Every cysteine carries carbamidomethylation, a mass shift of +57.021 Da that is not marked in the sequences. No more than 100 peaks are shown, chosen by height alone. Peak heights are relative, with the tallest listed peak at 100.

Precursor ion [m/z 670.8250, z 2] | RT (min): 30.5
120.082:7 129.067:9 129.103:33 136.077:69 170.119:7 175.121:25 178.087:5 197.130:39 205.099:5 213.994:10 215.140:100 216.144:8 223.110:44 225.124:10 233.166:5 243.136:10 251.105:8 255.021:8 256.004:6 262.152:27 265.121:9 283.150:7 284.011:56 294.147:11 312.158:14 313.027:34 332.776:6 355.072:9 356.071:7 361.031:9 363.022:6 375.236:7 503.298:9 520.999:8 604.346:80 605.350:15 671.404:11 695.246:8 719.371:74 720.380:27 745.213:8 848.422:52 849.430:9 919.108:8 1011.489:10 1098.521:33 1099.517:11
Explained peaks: a_2 at 215.140; y_5 at 604.346; y_6 at 719.371; immonium Y at 136.077; y_7 at 848.422; SY-CO internal at 223.110; y_9 at 1098.521; y_2 at 262.152; y_6 M+1 at 720.380; y_1 at 175.121; y_5 M+1 at 605.350; b_3-H2O at 312.158; y_9 M+1 at 1099.517; b_2 at 243.136; b_2-H2O at 225.124; y_8 at 1011.489; y_7 M+1 at 849.430; y_4 at 503.298; a_2 M+1 at 216.144; SY internal at 251.105; y_3 at 375.236
Likeliest peptide: EISYEN[Deamidated]TQISR
Match confidence: 99%
PTMs: deamidation on N6 | Calculated monoisotopic mass: 1339.6256 Da | Precursor mass error: +7.4 ppm | Backbone bonds with an ion: 9 of 10 | Source protein: UDP-glucose:glycoprotein glucosyltransferase 1 (UGGT1, Q9NYU2) | Position in protein: 802-812 | Neutral mass: 1339.635 Da | Stretches of unproven order: E1-I2

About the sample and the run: Taxonomy: Homo sapiens. The protease here was trypsin. Fragmentation = HCD.